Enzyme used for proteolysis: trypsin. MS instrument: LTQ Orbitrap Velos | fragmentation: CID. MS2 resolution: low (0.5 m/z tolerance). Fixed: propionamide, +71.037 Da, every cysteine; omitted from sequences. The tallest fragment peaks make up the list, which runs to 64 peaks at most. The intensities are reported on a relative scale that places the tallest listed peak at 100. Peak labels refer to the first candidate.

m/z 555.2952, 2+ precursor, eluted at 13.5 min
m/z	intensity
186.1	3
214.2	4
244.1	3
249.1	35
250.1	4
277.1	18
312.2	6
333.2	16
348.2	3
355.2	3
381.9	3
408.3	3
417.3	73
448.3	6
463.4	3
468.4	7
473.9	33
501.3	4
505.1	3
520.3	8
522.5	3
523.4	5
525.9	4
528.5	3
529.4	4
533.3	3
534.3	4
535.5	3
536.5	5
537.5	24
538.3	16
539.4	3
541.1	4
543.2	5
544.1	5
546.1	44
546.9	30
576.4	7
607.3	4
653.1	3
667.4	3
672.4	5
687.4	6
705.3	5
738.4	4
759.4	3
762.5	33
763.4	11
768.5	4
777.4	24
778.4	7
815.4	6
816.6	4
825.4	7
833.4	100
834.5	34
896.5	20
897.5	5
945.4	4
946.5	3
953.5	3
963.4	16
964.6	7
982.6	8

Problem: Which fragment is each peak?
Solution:
m/z 333.2: y_3
m/z 448.3: y_4
m/z 576.4: y_5
m/z 762.5: y_7
m/z 833.4: y_8
m/z 417.3: y_8++
m/z 473.9: y_9++
m/z 277.1: b_2
m/z 348.2: b_3
m/z 534.3: b_5
m/z 777.4: b_7
m/z 963.4: b_9
m/z 687.4: y_6-H2O
m/z 815.4: y_8-H2O
m/z 759.4: b_7-H2O
m/z 945.4: b_9-H2O
m/z 249.1: a_2
m/z 546.1: p-H2O++
m/z 763.4: y_7 isotope
m/z 778.4: b_7 isotope
m/z 816.6: y_8-H2O isotope
m/z 834.5: y_8 isotope
m/z 964.6: b_9 isotope

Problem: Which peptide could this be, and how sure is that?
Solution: YLAGEKDSVK
Estimated confidence: near certain

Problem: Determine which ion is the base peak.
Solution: m/z 833.4 is assigned as y_8, that is, the last 8 residues (AGEKDSVK), charge 1+.

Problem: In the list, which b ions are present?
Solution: b2, b3, b5, b7 and b9.

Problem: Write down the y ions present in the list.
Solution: y3, y4, y5, y7, y8 and y9.